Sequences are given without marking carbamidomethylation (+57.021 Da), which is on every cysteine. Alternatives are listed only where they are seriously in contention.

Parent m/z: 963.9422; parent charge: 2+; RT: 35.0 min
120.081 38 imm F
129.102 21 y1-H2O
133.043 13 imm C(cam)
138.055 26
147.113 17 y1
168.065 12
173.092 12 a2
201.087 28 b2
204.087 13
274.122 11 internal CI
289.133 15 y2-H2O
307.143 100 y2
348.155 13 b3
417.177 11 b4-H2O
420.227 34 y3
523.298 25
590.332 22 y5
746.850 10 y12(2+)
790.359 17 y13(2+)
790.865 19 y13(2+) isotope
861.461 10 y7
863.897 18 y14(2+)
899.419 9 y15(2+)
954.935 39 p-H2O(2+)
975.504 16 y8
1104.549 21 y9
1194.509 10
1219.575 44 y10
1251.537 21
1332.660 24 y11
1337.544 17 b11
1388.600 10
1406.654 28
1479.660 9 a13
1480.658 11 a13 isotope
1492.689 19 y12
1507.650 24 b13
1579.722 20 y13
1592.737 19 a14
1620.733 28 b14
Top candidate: EAFSCIDQ(+0.98)NRDGIICK
Assignment confidence: 90%
Lower-ranked matches: EAFSCIDQN(+0.98)RDGIICK 5%
The peaks do not settle the modification site.
Molecular formula: C79H127N23O29S2
Share of listed intensity explained: 83%
Bond coverage: 13 of 15
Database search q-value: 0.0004
Source protein: Myosin regulatory light chain 2, atrial isoform (MYL7, Q01449)
Taxon: Homo sapiens
Precursor neutral mass: 1925.870 Da
Residues whose order the peaks leave open: R10-D11, G12-I13

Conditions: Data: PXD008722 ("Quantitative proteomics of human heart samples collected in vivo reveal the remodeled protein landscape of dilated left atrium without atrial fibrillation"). The sample derives from Homo sapiens. Sample conditions: material: right atrium biopsy; clinical group: mitral valve regurgitation; fraction: 10. Enzyme used for proteolysis: trypsin. Acquired on Q Exactive with HCD.